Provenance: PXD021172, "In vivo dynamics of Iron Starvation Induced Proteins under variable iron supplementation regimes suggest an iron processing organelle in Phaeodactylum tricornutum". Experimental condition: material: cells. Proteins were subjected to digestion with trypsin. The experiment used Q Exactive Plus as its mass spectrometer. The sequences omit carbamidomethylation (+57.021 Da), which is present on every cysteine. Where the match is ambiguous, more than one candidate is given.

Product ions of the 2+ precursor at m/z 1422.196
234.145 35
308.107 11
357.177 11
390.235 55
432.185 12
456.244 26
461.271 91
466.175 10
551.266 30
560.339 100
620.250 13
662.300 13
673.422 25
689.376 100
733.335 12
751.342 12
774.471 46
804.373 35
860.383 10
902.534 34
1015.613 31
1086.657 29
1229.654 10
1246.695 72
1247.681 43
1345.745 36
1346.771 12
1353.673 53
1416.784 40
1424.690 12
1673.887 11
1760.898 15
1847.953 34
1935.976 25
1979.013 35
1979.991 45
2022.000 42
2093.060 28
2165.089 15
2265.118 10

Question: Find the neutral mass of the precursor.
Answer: 2842.377 Da, calculated as (m/z − 1.00728) × 2.

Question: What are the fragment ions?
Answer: [(234.145, "y2 +SK"), (390.235, "y4 +GV"), (461.271, "y5 +A"), (560.339, "y6 +V"), (673.422, "y7 +I"), (774.471, "y8 +T"), (902.534, "y9 +Q"), (1015.613, "y10 +L"), (1086.657, "y11 +A"), (1345.745, "y13 +VC"), (1416.784, "y14 +A"), (1673.887, "y16 +EQ"), (1847.953, "y18 +SS"), (2022.000, "y20 +SS"), (2093.060, "y21 +A"), (2265.118, "y23 +TA"), (308.107, "b2 +FC"), (466.175, "b4 +TG"), (751.342, "b7 +LTA"), (1229.654, "y12-17"), (662.300, "b6-18"), (733.335, "b7-18"), (804.373, "b8-18")]

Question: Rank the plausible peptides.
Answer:
* FCTGLTAASSSSEQAVCALQTIVAGVSK: high

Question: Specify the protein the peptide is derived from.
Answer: Ammonium transporter (PHATRDRAFT_27877, B7G0Y4), residues 8 to 35.

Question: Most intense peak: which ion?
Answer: What appears at m/z 560.339 is y6, namely the last 6 residues (VAGVSK), charge 1+.

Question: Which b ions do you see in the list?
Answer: b2, b4 and b7.